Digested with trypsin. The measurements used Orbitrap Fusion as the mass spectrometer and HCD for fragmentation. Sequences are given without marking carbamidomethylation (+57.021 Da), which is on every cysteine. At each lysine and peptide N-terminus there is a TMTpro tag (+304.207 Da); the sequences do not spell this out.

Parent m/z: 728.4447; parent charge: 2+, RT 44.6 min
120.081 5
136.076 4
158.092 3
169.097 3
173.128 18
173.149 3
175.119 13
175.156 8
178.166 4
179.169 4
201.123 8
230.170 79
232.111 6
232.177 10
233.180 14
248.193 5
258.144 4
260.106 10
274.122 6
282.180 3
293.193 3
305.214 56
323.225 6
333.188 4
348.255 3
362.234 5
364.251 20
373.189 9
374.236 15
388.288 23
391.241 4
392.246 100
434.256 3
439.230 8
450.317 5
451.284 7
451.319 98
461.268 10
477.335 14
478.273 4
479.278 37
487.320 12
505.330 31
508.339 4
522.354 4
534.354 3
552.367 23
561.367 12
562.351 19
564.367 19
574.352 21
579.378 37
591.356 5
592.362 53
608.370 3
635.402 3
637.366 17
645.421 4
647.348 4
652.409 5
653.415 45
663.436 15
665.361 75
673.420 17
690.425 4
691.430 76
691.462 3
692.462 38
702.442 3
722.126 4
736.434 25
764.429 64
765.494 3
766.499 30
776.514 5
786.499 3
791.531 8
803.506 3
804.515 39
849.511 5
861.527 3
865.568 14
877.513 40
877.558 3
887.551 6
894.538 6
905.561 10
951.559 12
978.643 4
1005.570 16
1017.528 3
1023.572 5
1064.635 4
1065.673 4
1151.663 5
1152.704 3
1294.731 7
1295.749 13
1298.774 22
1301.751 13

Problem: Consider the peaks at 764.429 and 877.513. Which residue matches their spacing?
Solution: The separation is 113.084, consistent with leucine or isoleucine (L/I) at residue mass 113.084.

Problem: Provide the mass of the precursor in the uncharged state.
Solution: Neutral mass: 1454.875 Da; formula: (m/z − 1.00728) × 2.

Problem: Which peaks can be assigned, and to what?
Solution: 392.246: b1+, 451.319: y1+, 665.361: b3+, 764.429: b4+, 305.214: cleaved tag, 877.513: b5+, 692.462: y3+, 579.378: y2+, 505.330: b2+, 736.434: a4+, 364.251: a1+, 562.351: y2-NH3+, 637.366: a3+, 1005.570: b6+, 477.335: a2+, 561.367: y2-H2O+, 951.559: y5+, 487.320: b2-H2O+, 373.189: internal ICV, 791.531: y4+, 647.348: b3-H2O+, 1064.635: y6+

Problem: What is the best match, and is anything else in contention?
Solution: SICVIQK (almost certain)

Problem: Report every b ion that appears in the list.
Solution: b1, b2, b3, b4, b5 and b6.

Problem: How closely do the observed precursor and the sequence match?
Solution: Error -1.9 ppm vs. calculated m/z 728.4461.